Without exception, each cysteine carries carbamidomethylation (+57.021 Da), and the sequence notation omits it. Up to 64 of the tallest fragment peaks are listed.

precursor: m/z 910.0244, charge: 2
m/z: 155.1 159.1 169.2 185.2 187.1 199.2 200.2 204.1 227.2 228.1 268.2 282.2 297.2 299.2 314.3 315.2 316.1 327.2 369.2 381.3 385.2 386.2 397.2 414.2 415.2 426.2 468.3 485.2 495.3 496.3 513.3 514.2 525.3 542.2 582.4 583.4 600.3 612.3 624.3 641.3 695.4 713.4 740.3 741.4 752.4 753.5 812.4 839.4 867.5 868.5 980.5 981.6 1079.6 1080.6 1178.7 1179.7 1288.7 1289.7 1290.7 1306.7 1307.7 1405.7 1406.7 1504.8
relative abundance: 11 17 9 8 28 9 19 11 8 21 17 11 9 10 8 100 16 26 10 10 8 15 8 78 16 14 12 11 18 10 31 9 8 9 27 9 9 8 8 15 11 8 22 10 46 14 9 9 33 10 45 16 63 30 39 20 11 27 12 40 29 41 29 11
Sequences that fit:
  DAQVVQVVLDGLSNILK[Label:13C(6)15N(2)] 99%
Mods: a heavy SILAC label on K17
Elemental formula: C74[13C]6H139N19[15N]2O26
Calculated mass: 1818.0342 Da
Source protein: Importin subunit alpha-3 (KPNA4, O00629)
Precursor neutral mass: 1818.034 Da
Assigned peaks: y1 at 155.1 | a2 at 159.1 | b2 at 187.1 | y2 at 268.2 | b3-H2O at 297.2 | b3 at 315.2 | y3 at 381.3 | a4 at 386.2 | b4-NH3 at 397.2 | b4 at 414.2 | b4+i at 415.2 | a5 at 485.2 | y4 at 495.3 | b5 at 513.3 | b5+i at 514.2 | y5 at 582.4 | y5+i at 583.4 | b6-NH3 at 624.3 | b6 at 641.3 | y6 at 695.4 | b7 at 740.3 | b7+i at 741.4 | y7 at 752.4 | y7+i at 753.5 | b8 at 839.4 | y8 at 867.5 | y8+i at 868.5 | y9 at 980.5 | y9+i at 981.6 | y10 at 1079.6 | y10+i at 1080.6 | y11 at 1178.7 | y11+i at 1179.7 | y12 at 1306.7 | y13 at 1405.7 | y13+i at 1406.7 | y14 at 1504.8

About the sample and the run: Sample origin: Homo sapiens. Spectra from Orbitrap Fusion. Fragment m/z values are accurate only to about 0.5.